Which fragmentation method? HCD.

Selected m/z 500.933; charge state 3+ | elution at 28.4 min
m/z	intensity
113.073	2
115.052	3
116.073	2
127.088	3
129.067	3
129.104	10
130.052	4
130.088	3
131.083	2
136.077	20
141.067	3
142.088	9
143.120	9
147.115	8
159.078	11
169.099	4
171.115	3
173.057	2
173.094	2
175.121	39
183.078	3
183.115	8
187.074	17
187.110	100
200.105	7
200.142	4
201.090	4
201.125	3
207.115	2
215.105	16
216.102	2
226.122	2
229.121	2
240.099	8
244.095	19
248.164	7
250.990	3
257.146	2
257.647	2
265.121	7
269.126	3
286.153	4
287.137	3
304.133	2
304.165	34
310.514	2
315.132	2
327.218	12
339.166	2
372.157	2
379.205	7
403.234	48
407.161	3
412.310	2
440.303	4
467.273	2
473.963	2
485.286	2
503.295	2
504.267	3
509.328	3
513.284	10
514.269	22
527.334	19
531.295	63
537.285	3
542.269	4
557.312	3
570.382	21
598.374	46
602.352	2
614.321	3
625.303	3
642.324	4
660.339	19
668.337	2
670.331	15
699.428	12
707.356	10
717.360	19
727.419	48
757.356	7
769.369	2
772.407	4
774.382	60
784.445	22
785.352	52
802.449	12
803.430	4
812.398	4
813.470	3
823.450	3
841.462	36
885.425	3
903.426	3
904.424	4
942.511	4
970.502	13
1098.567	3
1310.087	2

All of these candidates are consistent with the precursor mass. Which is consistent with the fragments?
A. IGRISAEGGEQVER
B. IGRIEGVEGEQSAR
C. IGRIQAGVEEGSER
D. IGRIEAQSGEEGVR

A = IGRISAEGGEQVER.

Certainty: secure, 99%
Peak annotations: {"115.052": "int GG", "131.083": "int SA-CO", "141.067": "int SA-H2O", "143.120": "a2", "159.078": "int SA", "171.115": "b2", "173.094": "int AE-CO", "175.121": "y1", "183.078": "int AE-H2O", "183.115": "int IS-H2O", "187.074": "int EG", "201.090": "int AE", "201.125": "int IS", "229.121": "int VE", "244.095": "int EGG", "257.146": "y4-H2O^2+", "286.153": "y2-H2O", "287.137": "y2-NH3", "304.165": "y2", "315.132": "int GEQ", "327.218": "b3", "372.157": "int GGEQ", "403.234": "y3", "412.310": "a4", "440.303": "b4", "509.328": "b5-H2O", "513.284": "y4-H2O", "514.269": "y4-NH3", "527.334": "b5", "531.295": "y4", "570.382": "a6", "598.374": "b6", "642.324": "y5-H2O", "660.339": "y5", "717.360": "y6", "727.419": "b7", "757.356": "y7-NH3", "774.382": "y7", "784.445": "b8", "813.470": "a9", "823.450": "b9-H2O", "841.462": "b9", "903.426": "y8", "904.424": "y8 isotope", "942.511": "a10", "970.502": "b10", "1098.567": "b11"}